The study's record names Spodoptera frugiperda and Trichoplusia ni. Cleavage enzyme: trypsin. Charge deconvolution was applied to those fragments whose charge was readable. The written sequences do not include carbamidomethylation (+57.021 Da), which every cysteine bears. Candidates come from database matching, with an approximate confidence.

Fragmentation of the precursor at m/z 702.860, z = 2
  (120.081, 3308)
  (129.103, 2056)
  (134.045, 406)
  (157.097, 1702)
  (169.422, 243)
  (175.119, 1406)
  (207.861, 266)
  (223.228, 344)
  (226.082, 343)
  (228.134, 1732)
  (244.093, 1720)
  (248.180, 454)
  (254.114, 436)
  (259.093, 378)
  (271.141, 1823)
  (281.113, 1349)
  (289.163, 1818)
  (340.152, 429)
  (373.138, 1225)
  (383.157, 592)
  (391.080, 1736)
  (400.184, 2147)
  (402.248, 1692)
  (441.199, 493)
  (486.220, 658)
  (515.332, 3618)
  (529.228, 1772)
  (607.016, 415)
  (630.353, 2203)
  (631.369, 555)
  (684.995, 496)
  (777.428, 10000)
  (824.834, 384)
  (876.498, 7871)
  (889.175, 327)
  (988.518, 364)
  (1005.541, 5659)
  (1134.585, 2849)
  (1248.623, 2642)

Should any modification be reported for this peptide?
Yes, the peptide has carbamylation on the N-terminus.

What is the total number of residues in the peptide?
It contains 11 residues.

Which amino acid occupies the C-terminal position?
Arginine, written R.

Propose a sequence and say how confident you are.
  [Carbamyl]-LNEEVFDIINR (confidence 0.85)

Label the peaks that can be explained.
120.081 -> imm(F) | 129.103 -> a1 | 157.097 -> b1 | 175.119 -> y1 | 226.082 -> internal-NE-H2O | 228.134 -> internal-IN | 244.093 -> internal-NE | 254.114 -> b2-NH3 | 259.093 -> internal-EE | 271.141 -> b2 | 289.163 -> y2 | 373.138 -> internal-NEE | 383.157 -> b3-NH3 | 400.184 -> b3 | 402.248 -> y3 | 515.332 -> y4 | 529.228 -> b4 | 630.353 -> y5 | 777.428 -> y6 | 876.498 -> y7 | 988.518 -> y8-NH3 | 1005.541 -> y8 | 1134.585 -> y9 | 1248.623 -> y10

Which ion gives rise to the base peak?
For m/z 777.428, the assignment is y6: the last 6 residues (FDIINR), charge 1+.